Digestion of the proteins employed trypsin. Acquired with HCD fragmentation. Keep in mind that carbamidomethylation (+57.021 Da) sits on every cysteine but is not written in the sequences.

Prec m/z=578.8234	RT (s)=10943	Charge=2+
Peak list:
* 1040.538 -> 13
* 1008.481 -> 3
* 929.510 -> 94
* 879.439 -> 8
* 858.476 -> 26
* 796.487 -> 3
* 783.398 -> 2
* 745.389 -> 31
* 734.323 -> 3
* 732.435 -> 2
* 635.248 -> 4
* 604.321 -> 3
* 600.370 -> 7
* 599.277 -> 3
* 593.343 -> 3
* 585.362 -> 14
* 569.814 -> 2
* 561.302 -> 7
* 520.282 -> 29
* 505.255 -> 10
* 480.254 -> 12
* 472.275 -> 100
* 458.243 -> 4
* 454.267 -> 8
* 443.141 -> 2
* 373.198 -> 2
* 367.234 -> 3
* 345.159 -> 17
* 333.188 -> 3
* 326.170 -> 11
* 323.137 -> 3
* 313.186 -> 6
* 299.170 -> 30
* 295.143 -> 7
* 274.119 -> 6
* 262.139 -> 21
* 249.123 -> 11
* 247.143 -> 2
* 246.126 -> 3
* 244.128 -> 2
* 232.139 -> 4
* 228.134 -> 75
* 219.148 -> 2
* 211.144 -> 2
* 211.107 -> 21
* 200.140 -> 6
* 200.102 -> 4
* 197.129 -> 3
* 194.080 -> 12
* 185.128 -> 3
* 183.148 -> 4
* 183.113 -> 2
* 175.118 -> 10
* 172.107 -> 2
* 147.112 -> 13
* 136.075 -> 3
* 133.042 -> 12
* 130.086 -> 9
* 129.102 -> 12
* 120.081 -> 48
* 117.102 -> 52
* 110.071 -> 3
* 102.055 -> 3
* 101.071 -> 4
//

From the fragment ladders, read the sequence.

The precursor's neutral mass is 1155.632 Da, given m/z 578.8234 and charge 2+.

y series, C-terminal end first, starting from the mass of water plus a proton (19.018):
y1 147.112: +128.094 = K
y2 262.139: +115.027 = D
y4 472.275: +210.136 = a mass that would fit L/I + P
y5 585.362: +113.087 = L/I
y6 745.389: +160.027 = C(+57.02)
y7 858.476: +113.087 = L/I
y8 929.510: +71.034 = A
How far from the last y ion to MH+? 227.13 = a mass that would fit A + R, or L/I + N, or Q + V

From the N-terminus, the b series, with one proton (1.007) as its origin:
b2 228.134: +227.127 = a mass that would fit A + R, or L/I + N, or Q + V
b3 299.170: +71.036 = A

These steps get as far as [gap 227.127]ALCL[gap 210.136]DK, leaving the gaps open. Read L as L or I.

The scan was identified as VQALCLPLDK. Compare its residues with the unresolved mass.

The gap of 227.127 is VQ, calculated 227.127.
The gap of 210.136 is PL, calculated 210.137.
The peptide's calculated mass is 1155.632 Da.

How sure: 0.99
Assignments: {"101.071": "immonium Q", "129.102": "y1-H2O", "130.086": "y1-NH3", "133.042": "immonium C(cam)", "147.112": "y1", "172.107": "int. QA-CO", "183.148": "int. LP-CO", "185.128": "int. AL", "200.102": "int. QA", "200.140": "a2", "211.107": "b2-NH3", "211.144": "int. LP", "228.134": "b2", "244.128": "y2-H2O", "246.126": "int. LC-CO", "262.139": "y2", "274.119": "int. LC", "299.170": "b3", "313.186": "int. QAL", "326.170": "int. PLD", "345.159": "int. ALC", "373.198": "y6²⁺", "454.267": "y4-H2O", "458.243": "int. ALCL", "472.275": "y4", "520.282": "y9-H2O²⁺", "569.814": "parent-H2O²⁺", "585.362": "y5", "745.389": "y6", "858.476": "y7", "929.510": "y8", "1040.538": "y9-NH3"}